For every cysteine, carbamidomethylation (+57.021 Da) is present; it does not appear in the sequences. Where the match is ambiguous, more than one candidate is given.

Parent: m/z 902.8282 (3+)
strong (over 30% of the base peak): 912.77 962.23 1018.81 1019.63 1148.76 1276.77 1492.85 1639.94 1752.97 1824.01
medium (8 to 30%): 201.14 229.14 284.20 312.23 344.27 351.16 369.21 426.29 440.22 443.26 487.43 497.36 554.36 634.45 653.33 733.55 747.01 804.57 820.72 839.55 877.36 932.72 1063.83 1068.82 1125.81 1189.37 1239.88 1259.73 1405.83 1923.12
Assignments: 487.43 -> y4 | 634.45 -> y5 | 733.55 -> y6 | 804.57 -> y7 | 932.72 -> y8 | 1019.63 -> y9 | 1148.76 -> y10 | 1276.77 -> y11 | 1405.83 -> y12 | 1492.85 -> y13 | 747.01 -> y13(2+) | 1639.94 -> y14 | 820.72 -> y14(2+) | 1752.97 -> y15 | 877.36 -> y15(2+) | 1824.01 -> y16 | 912.77 -> y16(2+) | 1923.12 -> y17 | 962.23 -> y17(2+) | 1018.81 -> y18(2+) | 1189.37 -> y22(2+) | 1239.88 -> y23(2+) | 229.14 -> b2 | 1259.73 -> y11-NH3 | 312.23 -> b3-H2O | 369.21 -> b4-H2O | 440.22 -> b5-H2O | 554.36 -> b6-H2O | 653.33 -> b7-H2O | 201.14 -> a2
Sequences that fit: {"EVTGANVLVAIFSEQESQAVFVLKK": "99%"}
Modified residues: none | Formula: C123H200N30O38 | Theoretical neutral mass: 2705.4640 Da | Error: -0.4 ppm | Explained intensity: 85% | Cleavages seen: 17 of 24 | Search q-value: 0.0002 | Measured neutral mass: 2705.463 Da | Order taken from the database: E1-V2, G4-V7, V22-K25

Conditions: Sample details: run type: fraction series; organism: Candidatus Nanohaloarchaeum antarcticus with Halorubrum lacusprofundi (enrichment co-culture); material: cells (whole cell protein extract); extract: SDS-PAGE gel slice, in-gel trypsin digest; fraction: gel slice 52-95 kDa. The digest was prepared with trypsin. The instrument used was Orbitrap Fusion Lumos. The fragment scans are low resolution (about ±0.5 m/z).